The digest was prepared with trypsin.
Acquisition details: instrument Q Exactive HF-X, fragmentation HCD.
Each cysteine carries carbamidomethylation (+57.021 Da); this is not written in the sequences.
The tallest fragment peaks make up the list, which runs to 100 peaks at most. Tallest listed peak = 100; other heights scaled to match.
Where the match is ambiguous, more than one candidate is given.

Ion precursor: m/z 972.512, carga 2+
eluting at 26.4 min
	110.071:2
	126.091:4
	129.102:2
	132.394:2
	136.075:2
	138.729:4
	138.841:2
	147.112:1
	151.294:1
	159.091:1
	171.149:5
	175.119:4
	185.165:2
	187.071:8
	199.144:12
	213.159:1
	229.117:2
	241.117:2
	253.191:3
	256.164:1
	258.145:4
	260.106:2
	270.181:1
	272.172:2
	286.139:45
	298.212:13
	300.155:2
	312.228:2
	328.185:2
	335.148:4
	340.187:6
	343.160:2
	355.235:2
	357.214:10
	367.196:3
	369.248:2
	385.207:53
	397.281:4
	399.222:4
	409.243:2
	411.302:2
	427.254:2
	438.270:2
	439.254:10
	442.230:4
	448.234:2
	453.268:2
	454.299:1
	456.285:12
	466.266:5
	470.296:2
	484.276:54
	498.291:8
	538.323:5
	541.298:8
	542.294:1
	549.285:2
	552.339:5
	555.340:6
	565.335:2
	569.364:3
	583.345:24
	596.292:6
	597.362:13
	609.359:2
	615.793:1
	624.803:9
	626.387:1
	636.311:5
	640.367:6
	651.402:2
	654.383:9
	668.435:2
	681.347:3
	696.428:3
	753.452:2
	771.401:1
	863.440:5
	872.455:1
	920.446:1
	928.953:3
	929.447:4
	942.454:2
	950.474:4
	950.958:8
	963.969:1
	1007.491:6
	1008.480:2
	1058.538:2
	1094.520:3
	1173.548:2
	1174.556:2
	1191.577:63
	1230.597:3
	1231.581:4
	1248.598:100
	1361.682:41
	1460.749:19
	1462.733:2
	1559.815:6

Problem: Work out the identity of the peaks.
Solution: 126.09 [imm K(ac)-NH3] | 171.15 [internal VV-CO] | 175.12 [y1+] | 185.17 [internal VI-CO] | 187.07 [b2+] | 199.14 [internal VV] | 213.16 [internal VI] | 229.12 [internal EV] | 258.15 [a3+] | 270.18 [internal VIG] | 286.14 [b3+] | 298.21 [internal VVV] | 312.23 [internal VVI] | 328.19 [internal EVV] | 335.15 [y2+] | 357.21 [a4+] | 367.20 [b4-H2O+] | 369.25 [internal VVIG] | 385.21 [b4+] | 397.28 [internal VVVV] | 427.25 [internal EVVV] | 448.23 [y3+] | 466.27 [b5-H2O+] | 484.28 [b5+] | 549.29 [y4+] | 565.34 [b6-H2O+] | 583.35 [b6+] | 596.29 [y11++] | 615.79 [y12-H2O++] | 624.80 [y12++] | 636.31 [y5+] | 668.44 [a7+] | 681.35 [y13++] | 696.43 [b7+] | 753.45 [b8+] | 771.40 [y15-H2O++] | 863.44 [y7+] | 950.47 [y8+] | 1007.49 [y9+] | 1094.52 [y10+] | 1174.56 [y11-NH3+] | 1191.58 [y11+] | 1230.60 [y12-H2O+] | 1231.58 [y12-NH3+] | 1248.60 [y12+] | 1361.68 [y13+] | 1460.75 [y14+] | 1559.82 [y15+]

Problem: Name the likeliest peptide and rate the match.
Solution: GEVVVVIGPSGSGK[Acetyl]STLCR - confident

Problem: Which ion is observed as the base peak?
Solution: The annotation at m/z 1248.598 is y12+, which stands for the last 12 residues (GPSGSGKSTLCR), charge 1+.

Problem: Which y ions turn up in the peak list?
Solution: y1, y2, y3, y4, y5, y7, y8, y9, y10, y11, y12, y13, y14 and y15.